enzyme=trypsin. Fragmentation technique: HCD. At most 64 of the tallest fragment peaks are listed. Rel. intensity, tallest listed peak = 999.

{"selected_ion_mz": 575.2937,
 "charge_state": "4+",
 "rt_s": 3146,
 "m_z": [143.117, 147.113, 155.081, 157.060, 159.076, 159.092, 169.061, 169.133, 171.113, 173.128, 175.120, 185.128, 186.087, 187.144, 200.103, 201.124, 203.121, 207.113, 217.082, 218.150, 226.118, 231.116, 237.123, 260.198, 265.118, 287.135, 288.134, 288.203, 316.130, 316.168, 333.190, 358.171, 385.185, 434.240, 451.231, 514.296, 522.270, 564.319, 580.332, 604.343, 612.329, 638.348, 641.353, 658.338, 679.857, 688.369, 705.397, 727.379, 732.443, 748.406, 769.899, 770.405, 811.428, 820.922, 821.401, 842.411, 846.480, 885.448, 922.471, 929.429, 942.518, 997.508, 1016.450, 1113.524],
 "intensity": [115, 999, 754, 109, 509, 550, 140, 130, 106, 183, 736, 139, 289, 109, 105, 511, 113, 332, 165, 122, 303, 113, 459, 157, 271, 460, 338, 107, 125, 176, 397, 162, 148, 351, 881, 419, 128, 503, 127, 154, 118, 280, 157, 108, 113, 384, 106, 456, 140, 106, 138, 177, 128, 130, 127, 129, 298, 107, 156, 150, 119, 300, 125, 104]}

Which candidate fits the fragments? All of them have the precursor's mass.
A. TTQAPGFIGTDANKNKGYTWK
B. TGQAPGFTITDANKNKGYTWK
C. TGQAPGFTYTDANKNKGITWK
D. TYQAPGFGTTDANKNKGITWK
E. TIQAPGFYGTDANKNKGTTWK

Candidate C. Match counts for b and y ions: 3 for A, 8 for B, 13 for C, 10 for D and 3 for E.

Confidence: 0.99
Explained peaks:
147.113 y1
159.076 b2
159.092 immonium W
226.118 internal APG
287.135 b3
316.168 y2-NH3
333.190 y2
358.171 b4
434.240 y3
580.332 y10++
604.343 y5
679.857 y12-NH3++
688.369 y12++
732.443 y6
769.899 y13++
770.405 y13++ 13C
811.428 y14-H2O++
846.480 y7
885.448 y15-NH3++
922.471 y16++
997.508 y18-H2O++